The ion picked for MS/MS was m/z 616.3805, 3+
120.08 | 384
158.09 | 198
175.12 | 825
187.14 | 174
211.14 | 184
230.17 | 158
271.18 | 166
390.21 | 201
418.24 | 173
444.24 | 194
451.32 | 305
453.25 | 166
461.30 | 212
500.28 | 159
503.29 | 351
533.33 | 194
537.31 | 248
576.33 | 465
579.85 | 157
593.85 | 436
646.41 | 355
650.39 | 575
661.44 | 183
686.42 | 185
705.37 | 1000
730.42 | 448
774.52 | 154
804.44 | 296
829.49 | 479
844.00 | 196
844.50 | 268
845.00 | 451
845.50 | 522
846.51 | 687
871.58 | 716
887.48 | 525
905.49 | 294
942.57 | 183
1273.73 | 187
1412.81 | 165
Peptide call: (tmtpro)-LREC(cam)LPLIIFLR
Match confidence: secure
Mods: a TMTpro tag on the N-terminus and carbamidomethylation on C4
Molecular formula: C80[13C]7H148N20[15N]2O19S
Mass error: +0.5 ppm
Bond coverage: 6 of 11
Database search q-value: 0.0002
Protein's organism: Mus musculus
Order taken from the database: L1-R2, E3-L5, I9-L11
Peak labels: imm F = 120.08, y1-NH3 = 158.09, y1 = 175.12, y2-NH3 = 271.18, y3-NH3 = 418.24, b6 2+ = 537.31, b7 2+ = 593.85, b8 2+ = 650.39, y5 = 661.44, b3-NH3 = 686.42, y6 = 774.52, y7 = 871.58, y10 = 1273.73, y11-NH3 = 1412.81

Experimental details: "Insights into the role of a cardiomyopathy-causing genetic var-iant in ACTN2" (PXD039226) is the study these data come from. The sample originates from Mus musculus. Conditions of this sample: strain: C57BL/6J; material: embryonic heart ventricle; time: embryonic day 15.5; multiplexed genotypes: wild type and homozygous Actn2 p.Met228Thr (6 each). Proteins were subjected to digestion with trypsin. Acquisition was done on Q Exactive HF.